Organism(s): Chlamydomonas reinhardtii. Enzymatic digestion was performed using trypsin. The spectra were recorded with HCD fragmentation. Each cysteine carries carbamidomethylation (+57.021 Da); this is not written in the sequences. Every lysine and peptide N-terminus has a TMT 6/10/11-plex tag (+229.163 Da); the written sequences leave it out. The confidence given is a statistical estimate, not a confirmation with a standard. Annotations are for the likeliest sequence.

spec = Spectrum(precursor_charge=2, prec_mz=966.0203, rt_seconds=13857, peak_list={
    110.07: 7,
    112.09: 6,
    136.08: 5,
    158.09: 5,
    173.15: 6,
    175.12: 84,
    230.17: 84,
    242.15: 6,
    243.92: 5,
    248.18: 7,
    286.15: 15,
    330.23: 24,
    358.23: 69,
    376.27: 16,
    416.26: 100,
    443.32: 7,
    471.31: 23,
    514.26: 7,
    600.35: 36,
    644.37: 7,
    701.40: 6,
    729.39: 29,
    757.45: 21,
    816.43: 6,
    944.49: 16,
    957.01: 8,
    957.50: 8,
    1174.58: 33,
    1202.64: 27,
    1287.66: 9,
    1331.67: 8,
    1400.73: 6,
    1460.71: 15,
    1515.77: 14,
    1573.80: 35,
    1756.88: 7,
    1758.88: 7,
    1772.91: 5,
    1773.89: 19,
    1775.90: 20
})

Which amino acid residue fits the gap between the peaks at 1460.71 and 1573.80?
The peaks are 113.09 apart, matching leucine or isoleucine (L/I) with residue mass 113.08.

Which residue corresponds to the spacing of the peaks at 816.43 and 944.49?
Observed difference: 128.06. Matching residue: glutamine (Q). Residue mass: 128.06.

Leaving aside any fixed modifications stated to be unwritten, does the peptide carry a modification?
None to report.

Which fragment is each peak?
immonium R-NH3 (112.09), y1-NH3 (158.09), y1 (175.12), whole tag (230.17), LQ internal (242.15), y2-NH3 (286.15), a1 (330.23), b1 (358.23), y3 (416.26), a2 (443.32), b2 (471.31), y4-NH3 (514.26), b3 (600.35), y5 (644.37), a4 (701.40), b4 (729.39), y6 (757.45), b5 (816.43), b6 (944.49), precursor-H2O 2+ (957.01), precursor-NH3 2+ (957.50), b8 (1174.58), y10 (1202.64), b9 (1287.66), y11 (1331.67), b10 (1400.73), y12 (1460.71), b11 (1515.77), y13 (1573.80), b13 (1756.88)

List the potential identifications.
1) QLEESQTEILDLQR - 99%

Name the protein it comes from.
Uncharacterized protein (CHLRE_10g430700v5, A0A2K3D9U8), residues 2458 to 2471.

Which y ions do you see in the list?
y1, y3, y5, y6, y10, y11, y12 and y13.